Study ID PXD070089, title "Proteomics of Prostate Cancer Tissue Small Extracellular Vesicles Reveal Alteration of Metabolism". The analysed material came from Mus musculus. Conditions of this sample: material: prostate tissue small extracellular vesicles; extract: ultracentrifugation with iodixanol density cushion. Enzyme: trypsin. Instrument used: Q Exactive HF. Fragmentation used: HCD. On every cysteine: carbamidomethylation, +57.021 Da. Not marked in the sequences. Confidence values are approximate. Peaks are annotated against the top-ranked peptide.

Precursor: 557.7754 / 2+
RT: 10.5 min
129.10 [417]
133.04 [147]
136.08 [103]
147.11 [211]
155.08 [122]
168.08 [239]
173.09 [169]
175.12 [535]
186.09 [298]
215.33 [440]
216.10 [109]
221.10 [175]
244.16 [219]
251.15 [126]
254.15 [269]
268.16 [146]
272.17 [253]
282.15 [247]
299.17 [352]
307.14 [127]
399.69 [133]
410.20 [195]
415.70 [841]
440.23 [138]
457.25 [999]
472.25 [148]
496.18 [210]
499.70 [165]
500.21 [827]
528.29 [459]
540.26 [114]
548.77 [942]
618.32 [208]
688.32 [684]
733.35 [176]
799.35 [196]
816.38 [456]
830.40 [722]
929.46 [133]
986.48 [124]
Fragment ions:
- 133.04: C(cam) immonium
- 155.08: internal PG
- 168.08: b2-H2O+
- 175.12: y1+
- 186.09: b2+
- 282.15: b3-NH3+
- 299.17: b3+
- 410.20: b4-NH3+
- 440.23: y4-NH3+
- 457.25: y4+
- 528.29: y5+
- 548.77: precursor-H2O++
- 688.32: y6+
- 799.35: y7-NH3+
- 816.38: y7+
- 929.46: y8+
- 986.48: y9+
Match: QGIQCAPGQR
ID confidence: 99%
Mods: only the fixed ones
Molecular formula: C44H75N17O15S
Error: +1.2 ppm
Backbone bonds with an ion: 7 of 9
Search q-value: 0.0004
Species: Mus musculus
Observed mass: 1113.536 Da
Order taken from the database: P7-Q9